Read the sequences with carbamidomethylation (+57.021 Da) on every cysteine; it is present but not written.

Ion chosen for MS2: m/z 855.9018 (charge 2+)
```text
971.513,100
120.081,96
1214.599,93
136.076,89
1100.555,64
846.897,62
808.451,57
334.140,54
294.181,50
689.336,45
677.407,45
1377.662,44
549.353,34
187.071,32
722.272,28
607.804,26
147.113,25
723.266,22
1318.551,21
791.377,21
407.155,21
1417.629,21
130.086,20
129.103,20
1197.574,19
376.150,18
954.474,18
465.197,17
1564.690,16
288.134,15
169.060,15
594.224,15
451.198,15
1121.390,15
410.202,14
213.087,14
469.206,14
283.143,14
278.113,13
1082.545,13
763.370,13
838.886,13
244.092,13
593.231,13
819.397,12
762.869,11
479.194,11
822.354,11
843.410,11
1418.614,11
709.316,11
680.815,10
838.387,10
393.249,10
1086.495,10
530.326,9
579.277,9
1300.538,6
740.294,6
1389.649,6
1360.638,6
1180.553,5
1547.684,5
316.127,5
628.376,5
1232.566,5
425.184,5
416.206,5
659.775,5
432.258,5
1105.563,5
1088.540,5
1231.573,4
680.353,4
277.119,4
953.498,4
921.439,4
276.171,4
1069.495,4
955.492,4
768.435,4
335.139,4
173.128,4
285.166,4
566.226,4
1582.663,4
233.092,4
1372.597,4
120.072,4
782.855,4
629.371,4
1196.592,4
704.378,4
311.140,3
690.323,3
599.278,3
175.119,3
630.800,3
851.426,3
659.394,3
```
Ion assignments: y1 147.113; y2 294.181; y3 393.249; y4 549.353; y5 677.407; y6 808.451; y7 971.513; y8 1100.555; y9 1214.599; y9(2+) 607.804; y10 1377.662; y10(2+) 689.336; y11(2+) 762.869; y12(2+) 791.377; b2 187.071; b3 334.140; b6 740.294; b10 1318.551; b10(2+) 659.775; b11 1417.629; b11(2+) 709.316; b12 1564.690; b12(2+) 782.855; y1-H2O 129.103; y1-NH3 130.086; y2-H2O 276.171; y8-H2O 1082.545; y9-H2O 1196.592; y9-NH3 1197.574; y10-NH3 1360.638; y10-NH3(2+) 680.815; b2-H2O 169.060; b3-H2O 316.127; b4-H2O 479.194; b5-H2O 593.231; b5-NH3 594.224; b6-H2O 722.272; b6-NH3 723.266; b10-H2O 1300.538; p-H2O(2+) 846.897; int. NE 244.092; int. YN 278.113; int. FY-CO 283.143; int. QR 285.166; int. FY 311.140; int. YNE 407.155; int. MQR 416.206; int. FYN 425.184; immonium F 120.081; immonium Y 136.076; y11(2+) isotope 763.370
Candidate sequences:
1. EGFYNEYMQRVFK: 99%
Elemental formula: C79H111N19O22S; Calculated monoisotopic mass: 1709.7872 Da; Cleavages seen: 12 of 12; Protein: Phosphoethanolamine/phosphocholine phosphatase (PHOSPHO1, Q8TCT1); Protein positions: 65-77; Species: Homo sapiens

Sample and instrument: Taxon: Homo sapiens. Peptides were generated by digestion with trypsin. Which fragmentation method? HCD.